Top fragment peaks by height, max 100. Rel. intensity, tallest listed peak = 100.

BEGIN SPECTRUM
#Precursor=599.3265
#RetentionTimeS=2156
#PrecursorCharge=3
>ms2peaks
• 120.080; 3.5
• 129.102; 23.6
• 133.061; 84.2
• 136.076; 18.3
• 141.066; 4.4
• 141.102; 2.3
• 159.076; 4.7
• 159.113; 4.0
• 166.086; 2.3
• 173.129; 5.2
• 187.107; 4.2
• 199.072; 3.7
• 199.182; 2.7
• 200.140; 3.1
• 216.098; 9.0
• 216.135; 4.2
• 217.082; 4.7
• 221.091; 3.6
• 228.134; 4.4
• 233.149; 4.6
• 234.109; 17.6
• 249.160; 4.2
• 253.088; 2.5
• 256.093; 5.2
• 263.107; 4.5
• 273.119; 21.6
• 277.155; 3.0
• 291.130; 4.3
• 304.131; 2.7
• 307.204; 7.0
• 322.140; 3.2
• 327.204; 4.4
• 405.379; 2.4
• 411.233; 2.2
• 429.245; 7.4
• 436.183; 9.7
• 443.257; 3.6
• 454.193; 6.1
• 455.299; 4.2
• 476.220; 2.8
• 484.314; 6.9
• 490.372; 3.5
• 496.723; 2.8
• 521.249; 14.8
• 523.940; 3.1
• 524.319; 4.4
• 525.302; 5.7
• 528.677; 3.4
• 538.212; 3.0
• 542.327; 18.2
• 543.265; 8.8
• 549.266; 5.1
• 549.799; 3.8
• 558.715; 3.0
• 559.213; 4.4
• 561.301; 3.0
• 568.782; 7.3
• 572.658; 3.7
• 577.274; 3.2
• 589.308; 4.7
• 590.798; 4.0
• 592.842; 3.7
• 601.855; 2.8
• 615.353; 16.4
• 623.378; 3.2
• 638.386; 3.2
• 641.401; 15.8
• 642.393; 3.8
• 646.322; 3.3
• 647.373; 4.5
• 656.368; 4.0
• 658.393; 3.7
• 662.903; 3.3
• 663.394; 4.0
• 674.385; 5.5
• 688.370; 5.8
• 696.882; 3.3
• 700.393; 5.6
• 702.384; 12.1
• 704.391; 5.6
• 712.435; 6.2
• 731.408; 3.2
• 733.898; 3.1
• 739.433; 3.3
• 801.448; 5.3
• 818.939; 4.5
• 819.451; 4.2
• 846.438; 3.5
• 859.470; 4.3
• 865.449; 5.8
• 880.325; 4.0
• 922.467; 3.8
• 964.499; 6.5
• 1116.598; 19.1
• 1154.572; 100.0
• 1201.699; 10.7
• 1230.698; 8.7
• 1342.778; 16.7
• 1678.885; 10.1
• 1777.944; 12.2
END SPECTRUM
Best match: VSKNLVAM(ox)KEILYGTN [0.99]
Calculated mass: 1794.9550 Da; Matched intensity: 48%; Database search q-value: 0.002; From protein: Calcium-binding protein 39 (CAB39, Q9Y376); Location: 43-58; Protein's organism: Homo sapiens; Order not fixed by the main ion series: V1-S2, K3-N4, K9-E10
Annotation:
y1: 133.061
Imm-Y: 136.076
internal-GT-H2O: 141.066
internal-GT: 159.076
a2: 159.113
b2: 187.107
internal-NL-CO: 200.140
y2-H2O: 216.098
internal-SK: 216.135
y2-NH3: 217.082
internal-YG: 221.091
internal-NL: 228.134
y2: 234.109
internal-LY-CO: 249.160
y3-H2O: 273.119
internal-LY: 277.155
y3: 291.130
internal-YGT-H2O: 304.131
internal-YGT: 322.140
internal-NLV: 327.204
b4-H2O: 411.233
b4: 429.245
y4-H2O: 436.183
y4: 454.193
internal-KNLV: 455.299
internal-AM(ox)KE: 476.220
internal-KEIL: 484.314
b5-H2O: 524.319
b5-NH3: 525.302
b5: 542.327
y5-H2O: 549.266
b10-H2O++: 549.799
b11++: 615.353
b6: 641.401
b7: 712.435
b8: 859.470
b10: 1116.598
b12: 1342.778
y15-H2O: 1678.885

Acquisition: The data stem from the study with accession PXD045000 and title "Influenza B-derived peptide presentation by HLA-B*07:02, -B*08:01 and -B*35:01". Species sampled: Homo sapiens. The sample: strain: C1R.B*07:02; material: B-lymphoblastoid cells; genotype: transfected with HLA-B*07:02; treatment: uninfected; extract: HLA class I peptides immunopurified with W6/32 antibody; fraction: pool 4. Which protease was used? None; the peptides were measured undigested. Measurements were performed with Q Exactive as the instrument.